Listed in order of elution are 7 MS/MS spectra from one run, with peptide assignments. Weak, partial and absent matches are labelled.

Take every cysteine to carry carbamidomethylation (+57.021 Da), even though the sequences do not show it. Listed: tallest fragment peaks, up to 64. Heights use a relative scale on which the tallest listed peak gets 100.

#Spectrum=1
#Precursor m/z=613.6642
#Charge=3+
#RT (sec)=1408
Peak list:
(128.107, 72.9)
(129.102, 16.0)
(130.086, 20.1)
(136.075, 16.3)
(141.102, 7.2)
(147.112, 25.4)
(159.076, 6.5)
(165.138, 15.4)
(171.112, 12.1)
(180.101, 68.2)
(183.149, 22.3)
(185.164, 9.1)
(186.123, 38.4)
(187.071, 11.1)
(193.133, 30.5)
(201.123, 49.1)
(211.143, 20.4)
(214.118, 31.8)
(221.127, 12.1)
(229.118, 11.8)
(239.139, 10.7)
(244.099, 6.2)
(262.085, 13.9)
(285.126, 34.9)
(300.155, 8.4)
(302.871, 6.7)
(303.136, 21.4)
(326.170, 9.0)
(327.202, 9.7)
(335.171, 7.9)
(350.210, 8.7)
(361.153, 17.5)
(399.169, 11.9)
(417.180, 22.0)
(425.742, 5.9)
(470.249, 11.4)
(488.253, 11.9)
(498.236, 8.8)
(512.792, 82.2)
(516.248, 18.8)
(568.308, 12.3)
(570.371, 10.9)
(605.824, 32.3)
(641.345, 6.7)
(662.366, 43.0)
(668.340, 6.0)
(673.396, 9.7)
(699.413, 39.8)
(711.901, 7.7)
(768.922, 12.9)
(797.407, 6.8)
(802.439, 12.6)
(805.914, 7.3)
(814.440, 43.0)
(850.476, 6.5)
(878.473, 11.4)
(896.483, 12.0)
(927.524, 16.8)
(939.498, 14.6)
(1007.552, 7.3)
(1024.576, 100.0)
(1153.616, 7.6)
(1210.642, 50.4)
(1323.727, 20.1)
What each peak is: y1 +K at 147.112, y5 at 570.371, y6 +E at 699.413, y6(2+) at 350.210, y7 +D at 814.440, y8 +I at 927.524, y9 +P at 1024.576, y9(2+) at 512.792, y10 +E at 1153.616, y11 +G at 1210.642, y11(2+) at 605.824, y12 +I at 1323.727, y12(2+) at 662.366, y13(2+) +V at 711.901, y14(2+) +N at 768.922, b2 +(ac)-IM(ox) at 303.136, b3 +N at 417.180, b4 +V at 516.248, y1-H2O at 129.102, y1-NH3 at 130.086, y7-NH3 at 797.407, y9-NH3 at 1007.552, y10-H2O(2+) at 568.308, b2-CH4SO at 239.139, b2-H2O at 285.126, b3-H2O at 399.169, b4-H2O at 498.236, b6-H2O at 668.340, a1 at 128.107, a4 at 488.253, internal GE-CO at 159.076, internal IG at 171.112, internal PI-CO at 183.149, internal NV-CO at 186.123, internal GE at 187.071, internal ID-CO at 201.123, internal PI at 211.143, internal NV at 214.118, internal ID at 229.118, internal M(ox)N at 262.085, internal IGE at 300.155, internal PID at 326.170, internal NVI at 327.202, internal M(ox)NV at 361.153
Peptide: (ac)-IM(ox)NVIGEPIDERGPIK (0.75)

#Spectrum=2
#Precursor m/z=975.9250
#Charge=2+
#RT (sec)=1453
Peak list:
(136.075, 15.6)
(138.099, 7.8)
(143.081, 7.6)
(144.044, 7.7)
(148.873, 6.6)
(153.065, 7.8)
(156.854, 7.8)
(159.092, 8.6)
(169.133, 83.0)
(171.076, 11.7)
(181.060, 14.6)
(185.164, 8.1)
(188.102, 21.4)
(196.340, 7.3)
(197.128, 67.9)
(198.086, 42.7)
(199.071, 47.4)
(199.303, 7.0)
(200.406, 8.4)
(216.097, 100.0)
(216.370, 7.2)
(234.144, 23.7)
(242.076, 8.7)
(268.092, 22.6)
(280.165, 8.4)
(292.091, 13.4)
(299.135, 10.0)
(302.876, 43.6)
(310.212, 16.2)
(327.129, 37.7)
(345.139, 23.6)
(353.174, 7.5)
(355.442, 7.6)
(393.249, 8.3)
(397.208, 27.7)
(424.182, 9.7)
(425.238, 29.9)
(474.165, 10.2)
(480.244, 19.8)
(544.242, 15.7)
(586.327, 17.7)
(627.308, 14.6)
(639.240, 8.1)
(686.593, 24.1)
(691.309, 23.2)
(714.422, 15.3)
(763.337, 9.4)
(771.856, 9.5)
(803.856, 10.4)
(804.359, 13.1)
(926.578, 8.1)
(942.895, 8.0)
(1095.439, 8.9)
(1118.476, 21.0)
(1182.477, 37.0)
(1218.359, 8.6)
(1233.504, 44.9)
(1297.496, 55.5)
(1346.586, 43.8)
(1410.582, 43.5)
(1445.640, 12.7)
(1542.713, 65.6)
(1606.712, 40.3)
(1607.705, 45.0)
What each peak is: y2 +SK at 234.144, y3 +Y at 397.208, y4 +M(ox) at 544.242, y5 +F at 691.309, y9 at 1095.439, y10 +S at 1182.477, y11 +D at 1297.496, y12 +L at 1410.582, y14 +PV at 1606.712, y14(2+) at 803.856, b2 +NT at 216.097, b3 +E at 345.139, y4-CH4SO at 480.244, y5-CH4SO at 627.308, y10-CH4SO at 1118.476, y11-CH4SO at 1233.504, y12-CH4SO at 1346.586, y14-CH4SO at 1542.713, y14-CH4SO(2+) at 771.856, b2-H2O at 198.086, b2-NH3 at 199.071, b3-H2O at 327.129, b4-H2O at 424.182, a2 at 188.102, internal PV-CO at 169.133, internal PV at 197.128, internal SD(-h2o)G at 242.076, internal PVL at 310.212, internal PVLD at 425.238, Imm-Y at 136.075, y14(2+) M+1 at 804.359, y14 M+1 at 1607.705
Peptide: NTEPVLDSD(-h2o)GSYFM(ox)YSK (0.60) / NTEPVLDSDGS(-h2o)YFM(ox)YSK (0.20) / NTEPVLDS(-h2o)DGSYFM(ox)YSK (0.05)

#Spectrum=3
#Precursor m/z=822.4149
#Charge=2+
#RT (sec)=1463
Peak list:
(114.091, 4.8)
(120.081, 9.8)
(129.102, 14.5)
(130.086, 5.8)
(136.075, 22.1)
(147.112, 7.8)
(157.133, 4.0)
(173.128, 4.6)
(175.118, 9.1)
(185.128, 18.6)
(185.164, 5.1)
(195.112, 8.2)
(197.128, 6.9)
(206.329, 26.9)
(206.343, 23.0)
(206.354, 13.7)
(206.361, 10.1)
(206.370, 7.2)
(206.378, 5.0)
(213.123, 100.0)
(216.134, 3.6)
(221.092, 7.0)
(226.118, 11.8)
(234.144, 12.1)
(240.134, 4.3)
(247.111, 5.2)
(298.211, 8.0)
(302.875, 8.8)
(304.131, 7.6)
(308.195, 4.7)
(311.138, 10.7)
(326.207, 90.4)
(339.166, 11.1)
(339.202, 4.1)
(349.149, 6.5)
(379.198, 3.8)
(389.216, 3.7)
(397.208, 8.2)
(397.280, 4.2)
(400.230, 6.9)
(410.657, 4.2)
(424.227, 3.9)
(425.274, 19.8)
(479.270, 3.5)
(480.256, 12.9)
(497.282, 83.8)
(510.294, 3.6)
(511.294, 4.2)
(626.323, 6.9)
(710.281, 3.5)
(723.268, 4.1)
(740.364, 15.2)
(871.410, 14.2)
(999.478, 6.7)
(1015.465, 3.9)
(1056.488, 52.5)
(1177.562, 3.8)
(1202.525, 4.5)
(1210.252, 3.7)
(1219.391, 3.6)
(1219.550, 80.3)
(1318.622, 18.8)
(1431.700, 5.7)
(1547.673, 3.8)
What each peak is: y1 +R at 175.118, y4 +PGA at 400.230, y5 +P at 497.282, y6 +E at 626.323, y7 +N at 740.364, y8 +M at 871.410, y10 +GQ at 1056.488, y11 +Y at 1219.550, y12 +V at 1318.622, y13 +L at 1431.700, b2 +(ac)-VA at 213.123, b3 +L at 326.207, b4 +V at 425.274, y5-NH3 at 480.256, y11-NH3 at 1202.525, b2-H2O at 195.112, b3-H2O at 308.195, a1 at 114.091, a2 at 185.128, a3 at 298.211, a4 at 397.280, internal YG at 221.092, internal PGA at 226.118, internal YGQ at 349.149, Imm-Y at 136.075
Peptide: (ac)-VALVYGQMNEPPGAR (0.85)

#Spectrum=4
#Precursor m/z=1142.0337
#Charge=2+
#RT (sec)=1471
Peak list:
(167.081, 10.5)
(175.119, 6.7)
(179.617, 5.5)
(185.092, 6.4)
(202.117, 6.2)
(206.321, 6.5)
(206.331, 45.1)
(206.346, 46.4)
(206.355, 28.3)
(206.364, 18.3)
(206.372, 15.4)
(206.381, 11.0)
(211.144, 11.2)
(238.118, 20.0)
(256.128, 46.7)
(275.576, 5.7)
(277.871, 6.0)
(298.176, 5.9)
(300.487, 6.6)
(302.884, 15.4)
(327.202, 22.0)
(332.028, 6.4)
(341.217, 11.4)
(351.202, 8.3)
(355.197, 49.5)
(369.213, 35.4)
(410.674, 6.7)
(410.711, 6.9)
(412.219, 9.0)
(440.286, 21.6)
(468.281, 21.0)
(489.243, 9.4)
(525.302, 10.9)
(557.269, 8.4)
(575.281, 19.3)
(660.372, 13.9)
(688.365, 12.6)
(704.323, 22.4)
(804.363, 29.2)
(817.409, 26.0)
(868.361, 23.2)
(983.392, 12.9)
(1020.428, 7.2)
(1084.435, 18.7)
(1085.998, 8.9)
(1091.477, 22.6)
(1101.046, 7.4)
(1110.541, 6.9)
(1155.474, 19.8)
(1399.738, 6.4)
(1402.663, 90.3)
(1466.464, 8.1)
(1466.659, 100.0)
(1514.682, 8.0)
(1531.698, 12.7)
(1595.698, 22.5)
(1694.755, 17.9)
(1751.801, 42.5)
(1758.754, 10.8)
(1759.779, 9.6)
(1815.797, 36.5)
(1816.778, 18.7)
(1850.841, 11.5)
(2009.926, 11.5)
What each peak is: y1 +R at 175.119, y7 at 868.361, y8 +D at 983.392, y9 +T at 1084.435, y10 +A at 1155.474, y13 +PTL at 1466.659, y14 +Q(deam) at 1595.698, y15 +Y at 1758.754, y16 +G at 1815.797, b2 +IP at 211.144, b3 +S at 298.176, b4 +A at 369.213, b5 +V at 468.281, b6 +G at 525.302, b7 +Y at 688.365, b8 +Q(deam) at 817.409, y7-CH4SO at 804.363, y10-CH4SO at 1091.477, y13-CH4SO at 1402.663, y14-CH4SO at 1531.698, b4-H2O at 351.202, a4 at 341.217, a5 at 440.286, a7 at 660.372, internal PSA-H2O at 238.118, internal PSA at 256.128, internal PSAV at 355.197, internal PSAVG at 412.219, internal PSAVGY at 575.281
Peptide: IPSAVGYQ(deam)PTLATDMGTM(ox)QER (0.50) / IPSAVGYQ(deam)PTLATDM(ox)GTMQER (0.50)

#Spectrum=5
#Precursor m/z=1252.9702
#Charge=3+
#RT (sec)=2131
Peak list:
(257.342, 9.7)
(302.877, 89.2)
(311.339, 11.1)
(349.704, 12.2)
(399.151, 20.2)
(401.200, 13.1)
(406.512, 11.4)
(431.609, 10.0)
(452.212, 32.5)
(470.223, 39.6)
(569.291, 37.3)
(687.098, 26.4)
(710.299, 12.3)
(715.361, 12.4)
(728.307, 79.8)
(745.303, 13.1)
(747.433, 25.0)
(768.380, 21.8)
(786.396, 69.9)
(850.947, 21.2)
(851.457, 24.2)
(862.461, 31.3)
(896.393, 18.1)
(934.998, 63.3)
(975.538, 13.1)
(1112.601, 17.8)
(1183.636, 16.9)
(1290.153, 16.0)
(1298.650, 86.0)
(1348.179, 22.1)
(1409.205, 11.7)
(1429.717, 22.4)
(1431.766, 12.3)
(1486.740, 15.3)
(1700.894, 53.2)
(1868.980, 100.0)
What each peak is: y7 at 747.433, y8 +D at 862.461, y9 +L at 975.538, y10 +H at 1112.601, y11 +A at 1183.636, y13 +TF at 1431.766, y16 +PAT at 1700.894, y16(2+) at 850.947, y18 +PA at 1868.980, y18(2+) at 934.998, y25(2+) at 1298.650, y26(2+) +V at 1348.179, y27(2+) +Y at 1429.717, b4 at 401.200, b7 +SVQ at 715.361, b8 +A at 786.396, b5-H2O at 470.223, b6-H2O at 569.291, b8-H2O at 768.380, internal PADD at 399.151
Peptide: (ac)-GSITSVQAIYVPADDLTDPAPATTFAHLDATTVLSR (0.35)

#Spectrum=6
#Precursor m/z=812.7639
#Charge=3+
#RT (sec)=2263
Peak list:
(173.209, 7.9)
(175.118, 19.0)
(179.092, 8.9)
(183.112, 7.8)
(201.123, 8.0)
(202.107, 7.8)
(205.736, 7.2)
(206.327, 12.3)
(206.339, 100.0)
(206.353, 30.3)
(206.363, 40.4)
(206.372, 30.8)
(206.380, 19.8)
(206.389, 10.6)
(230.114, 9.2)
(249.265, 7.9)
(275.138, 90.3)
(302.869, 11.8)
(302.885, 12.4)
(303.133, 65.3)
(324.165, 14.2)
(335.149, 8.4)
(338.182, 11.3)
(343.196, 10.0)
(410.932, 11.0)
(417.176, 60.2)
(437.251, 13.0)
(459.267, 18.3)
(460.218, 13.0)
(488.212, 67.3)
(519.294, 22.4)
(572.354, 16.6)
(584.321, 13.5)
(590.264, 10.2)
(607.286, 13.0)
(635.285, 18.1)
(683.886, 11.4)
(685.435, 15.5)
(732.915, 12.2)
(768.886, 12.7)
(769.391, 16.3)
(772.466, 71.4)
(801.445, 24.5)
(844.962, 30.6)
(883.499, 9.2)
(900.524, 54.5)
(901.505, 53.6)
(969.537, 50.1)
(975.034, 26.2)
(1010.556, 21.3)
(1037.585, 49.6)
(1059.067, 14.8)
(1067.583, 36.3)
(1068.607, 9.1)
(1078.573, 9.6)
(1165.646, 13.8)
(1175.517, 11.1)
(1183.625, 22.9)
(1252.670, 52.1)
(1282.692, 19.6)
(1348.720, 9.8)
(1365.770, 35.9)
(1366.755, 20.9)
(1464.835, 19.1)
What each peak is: y1 +R at 175.118, y4 +GNI at 459.267, y5 +L at 572.354, y6 +L at 685.435, y7 +S at 772.466, y8 +Q at 900.524, y9 +H at 1037.585, y9(2+) at 519.294, y10 +Q at 1165.646, y11 +S at 1252.670, y12 +I at 1365.770, y13 +V at 1464.835, y13(2+) at 732.915, y14(2+) +H at 801.445, y15(2+) +S at 844.962, y16(2+) +L at 901.505, y17(2+) +F at 975.034, y18(2+) +A at 1010.556, y19(2+) +N at 1067.583, b2 +(+26)-FE at 303.133, b3 +N at 417.176, b4 +A at 488.212, b5 +F at 635.285, b13(2+) at 768.886, y8-NH3 at 883.499, y12-NH3 at 1348.720, y19-NH3(2+) at 1059.067, a2 at 275.138, a4 at 460.218, a5 at 607.286, internal LS-H2O at 183.112, internal LS at 201.123, internal SHV at 324.165, internal LSH at 338.182, internal LSHV at 437.251, b13(2+) M+1 at 769.391
Peptide: (+26)-FENAFLSHVISQHQSLLGNIR (0.85)

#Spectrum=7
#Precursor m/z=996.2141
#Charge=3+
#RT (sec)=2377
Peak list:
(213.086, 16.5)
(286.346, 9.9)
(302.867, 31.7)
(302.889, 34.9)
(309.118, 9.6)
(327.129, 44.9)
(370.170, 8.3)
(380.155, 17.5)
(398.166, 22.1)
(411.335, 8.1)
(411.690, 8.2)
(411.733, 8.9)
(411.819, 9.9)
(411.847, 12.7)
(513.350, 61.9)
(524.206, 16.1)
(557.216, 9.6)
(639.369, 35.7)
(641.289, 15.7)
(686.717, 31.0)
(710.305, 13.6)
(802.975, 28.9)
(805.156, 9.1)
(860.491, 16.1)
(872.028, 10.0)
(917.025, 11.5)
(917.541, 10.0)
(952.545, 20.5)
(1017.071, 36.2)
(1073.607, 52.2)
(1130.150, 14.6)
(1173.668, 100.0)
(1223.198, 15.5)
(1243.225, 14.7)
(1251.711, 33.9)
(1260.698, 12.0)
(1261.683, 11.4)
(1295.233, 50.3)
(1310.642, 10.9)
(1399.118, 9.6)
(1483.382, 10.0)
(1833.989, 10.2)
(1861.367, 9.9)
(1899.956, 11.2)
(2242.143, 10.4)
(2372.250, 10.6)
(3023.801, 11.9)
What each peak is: y4 at 513.350, y11(2+) at 639.369, y14(2+) +TIL at 802.975, y15(2+) +D at 860.491, y16(2+) +L at 917.025, y17(2+) +A at 952.545, y18(2+) +E at 1017.071, y19(2+) +L at 1073.607, y20(2+) +L at 1130.150, y21(2+) +S at 1173.668, y22(2+) +V at 1223.198, y23(2+) +G at 1251.711, y24(2+) +S at 1295.233, b2 +(+26)-EG at 213.086, b3 +N at 327.129, b4 +A at 398.166, b7 +SGV at 641.289, y11-NH3 at 1260.698, b3-H2O at 309.118, b4-H2O at 380.155, b6-H2O at 524.206, b8-H2O at 710.305, a4 at 370.170
Peptide: (+26)-EGNASGVSLLEALDTILPPTRPTDKPLR (0.90)

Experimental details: Taxonomy: Mus musculus. Digestion was done with trypsin. The instrument was Q Exactive, and the fragmentation method was HCD.